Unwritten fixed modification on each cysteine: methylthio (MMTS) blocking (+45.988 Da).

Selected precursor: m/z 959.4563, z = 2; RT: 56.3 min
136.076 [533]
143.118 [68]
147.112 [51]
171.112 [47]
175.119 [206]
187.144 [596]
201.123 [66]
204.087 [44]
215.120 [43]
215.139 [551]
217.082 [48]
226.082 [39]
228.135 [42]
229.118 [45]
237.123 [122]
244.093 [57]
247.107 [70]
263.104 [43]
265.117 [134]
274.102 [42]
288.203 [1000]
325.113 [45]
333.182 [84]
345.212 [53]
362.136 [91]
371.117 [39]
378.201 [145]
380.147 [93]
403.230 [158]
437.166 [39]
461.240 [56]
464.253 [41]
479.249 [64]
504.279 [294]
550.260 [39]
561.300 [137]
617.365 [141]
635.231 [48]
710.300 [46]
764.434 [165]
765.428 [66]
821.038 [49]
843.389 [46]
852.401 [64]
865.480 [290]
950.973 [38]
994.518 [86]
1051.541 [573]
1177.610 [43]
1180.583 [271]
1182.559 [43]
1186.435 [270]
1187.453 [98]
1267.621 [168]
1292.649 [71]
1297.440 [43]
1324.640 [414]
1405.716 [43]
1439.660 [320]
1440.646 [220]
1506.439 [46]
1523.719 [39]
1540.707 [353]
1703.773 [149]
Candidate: TLYTDGSEGETFITDIR, almost certain
Modified residues: none
Elemental formula: C83H128N20O32
Error: -1.2 ppm
Protein: Basement membrane-specific heparan sulfate proteoglycan core protein (LOC103509453, A0A3Q0ITJ2)
Protein's organism: Diaphorina citri
Precursor neutral mass: 1916.898 Da
Order taken from the database: T1-L2
Ion assignments:
- 175.119: y1
- 288.203: y2
- 403.230: y3
- 504.279: y4
- 617.365: y5
- 764.434: y6
- 865.480: y7
- 994.518: y8
- 1051.541: y9
- 1180.583: y10
- 1267.621: y11
- 1324.640: y12
- 1439.660: y13
- 1540.707: y14
- 1703.773: y15
- 852.401: y15(2+)
- 215.139: b2
- 378.201: b3
- 479.249: b4
- 843.389: y15-H2O(2+)
- 461.240: b4-H2O
- 187.144: a2
- 201.123: internal DI-CO
- 217.082: internal TD
- 229.118: internal DI
- 237.123: internal YT-CO
- 247.107: internal YT-H2O
- 265.117: internal YT
- 274.102: internal TDG
- 362.136: internal YTD-H2O
- 380.147: internal YTD
- 437.166: internal YTDG
- 136.076: Imm-Y

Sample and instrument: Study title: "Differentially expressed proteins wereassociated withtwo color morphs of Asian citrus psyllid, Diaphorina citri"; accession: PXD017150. The sample was obtained from Diaphorina citri. Proteolysis: trypsin. Data were collected on Q Exactive.